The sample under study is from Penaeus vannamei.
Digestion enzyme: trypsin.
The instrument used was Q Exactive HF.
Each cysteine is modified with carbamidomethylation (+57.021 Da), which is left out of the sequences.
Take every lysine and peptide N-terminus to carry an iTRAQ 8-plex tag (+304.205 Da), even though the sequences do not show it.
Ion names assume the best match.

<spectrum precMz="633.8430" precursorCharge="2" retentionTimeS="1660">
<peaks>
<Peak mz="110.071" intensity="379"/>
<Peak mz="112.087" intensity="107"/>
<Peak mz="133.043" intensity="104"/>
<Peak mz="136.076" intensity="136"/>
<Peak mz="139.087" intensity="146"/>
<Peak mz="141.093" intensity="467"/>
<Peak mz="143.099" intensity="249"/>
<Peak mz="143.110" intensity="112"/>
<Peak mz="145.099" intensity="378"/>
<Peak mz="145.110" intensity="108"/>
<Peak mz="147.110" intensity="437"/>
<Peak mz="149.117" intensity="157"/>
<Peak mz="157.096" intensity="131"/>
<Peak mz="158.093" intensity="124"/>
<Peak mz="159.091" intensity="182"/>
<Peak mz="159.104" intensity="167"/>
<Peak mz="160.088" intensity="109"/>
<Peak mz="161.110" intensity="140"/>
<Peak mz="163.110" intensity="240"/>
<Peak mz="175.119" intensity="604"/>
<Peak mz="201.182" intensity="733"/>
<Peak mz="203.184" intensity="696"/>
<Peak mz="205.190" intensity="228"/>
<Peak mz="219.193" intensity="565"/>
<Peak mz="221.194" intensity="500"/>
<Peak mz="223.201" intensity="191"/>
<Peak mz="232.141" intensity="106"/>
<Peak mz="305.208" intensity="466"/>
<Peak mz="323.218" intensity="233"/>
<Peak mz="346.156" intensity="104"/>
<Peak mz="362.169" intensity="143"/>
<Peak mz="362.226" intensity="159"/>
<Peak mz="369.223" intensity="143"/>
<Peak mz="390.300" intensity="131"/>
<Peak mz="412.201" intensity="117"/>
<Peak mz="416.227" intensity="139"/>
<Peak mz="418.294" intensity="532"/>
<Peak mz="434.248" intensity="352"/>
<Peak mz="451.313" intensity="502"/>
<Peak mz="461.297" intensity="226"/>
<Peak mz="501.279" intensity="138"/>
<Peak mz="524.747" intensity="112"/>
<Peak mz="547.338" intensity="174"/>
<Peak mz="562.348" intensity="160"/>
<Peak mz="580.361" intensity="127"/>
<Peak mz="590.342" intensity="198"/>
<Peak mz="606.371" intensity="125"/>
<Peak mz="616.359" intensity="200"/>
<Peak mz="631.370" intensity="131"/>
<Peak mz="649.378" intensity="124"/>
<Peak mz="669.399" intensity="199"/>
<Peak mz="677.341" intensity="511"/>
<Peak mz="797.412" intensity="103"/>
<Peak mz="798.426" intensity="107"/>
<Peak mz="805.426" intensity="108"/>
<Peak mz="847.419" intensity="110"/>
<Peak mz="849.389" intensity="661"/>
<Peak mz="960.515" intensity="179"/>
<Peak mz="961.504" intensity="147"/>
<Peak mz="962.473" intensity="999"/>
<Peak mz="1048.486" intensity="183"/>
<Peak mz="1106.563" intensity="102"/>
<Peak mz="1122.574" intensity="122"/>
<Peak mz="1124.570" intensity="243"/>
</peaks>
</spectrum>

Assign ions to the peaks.
- y1, 175.119
- y2, 232.141
- y6, 677.341
- y8, 849.389
- b1, 418.294
- b3, 590.342
- y1-NH3, 158.093
- y3-NH3, 346.156
- a1, 390.300
- a3, 562.348
- R-NH3 immonium, 112.087

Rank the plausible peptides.
IGDNTVMGR (prob. 99%)

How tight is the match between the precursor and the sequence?
Calc. m/z 633.8425, error +0.8 ppm.

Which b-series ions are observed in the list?
b1 and b3.